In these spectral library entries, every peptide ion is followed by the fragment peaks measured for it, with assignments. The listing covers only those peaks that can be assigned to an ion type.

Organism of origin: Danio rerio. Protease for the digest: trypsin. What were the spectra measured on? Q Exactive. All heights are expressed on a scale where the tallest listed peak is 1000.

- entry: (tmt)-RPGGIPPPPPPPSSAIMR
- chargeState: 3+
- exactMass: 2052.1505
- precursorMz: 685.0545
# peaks
167.12:90 PP-CO internal;
175.12:109 y1;
195.11:148 PP internal;
230.17:377 intact tag;
299.19:163 b4++;
355.73:141 b5++;
386.27:101 b1;
404.26:968 b6++;
429.73:159 y8++;
440.21:75 PPSSA internal;
452.78:1000 b7++;
478.26:78 y9++;
501.31:392 b8++;
526.78:86 y10++;
553.30:60 PPSSAI internal;
580.34:112 b4-NH3;
597.37:148 b4;
682.46:543 a5;
693.43:82 b5-NH3;
710.45:200 b5;
761.40:227 y7;
841.43:111 y8-NH3;
858.45:442 y8;
938.48:118 y9-NH3;
955.50:560 y9;
1035.53:77 y10-NH3;
1052.56:523 y10;
1149.61:297 y11;
1246.66:63 y12
Confidence: 0.99

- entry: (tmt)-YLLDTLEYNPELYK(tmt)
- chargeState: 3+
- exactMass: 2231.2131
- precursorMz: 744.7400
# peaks
136.08:1000 Y immonium;
230.17:264 intact tag;
376.28:574 y1;
506.32:251 b2;
539.34:360 y2;
619.41:299 b3;
734.43:680 b4;
835.48:676 b5;
878.52:256 y5;
1077.60:609 b7
Confidence: 0.99

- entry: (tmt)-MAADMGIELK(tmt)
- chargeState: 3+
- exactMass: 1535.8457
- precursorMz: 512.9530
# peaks
104.05:99 M immonium;
230.17:120 intact tag;
376.28:605 y1;
489.36:348 y2;
618.31:1000 b4;
618.40:117 y3;
749.35:151 b5;
806.38:549 b6
Confidence: 0.99

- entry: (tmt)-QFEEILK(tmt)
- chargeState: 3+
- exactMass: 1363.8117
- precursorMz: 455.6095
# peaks
102.06:166 E immonium;
120.08:215 F immonium;
230.17:529 intact tag;
358.23:842 b1;
376.28:1000 y1;
489.36:419 y2;
505.30:193 b2;
634.34:484 b3;
763.38:165 b4
Confidence: 0.99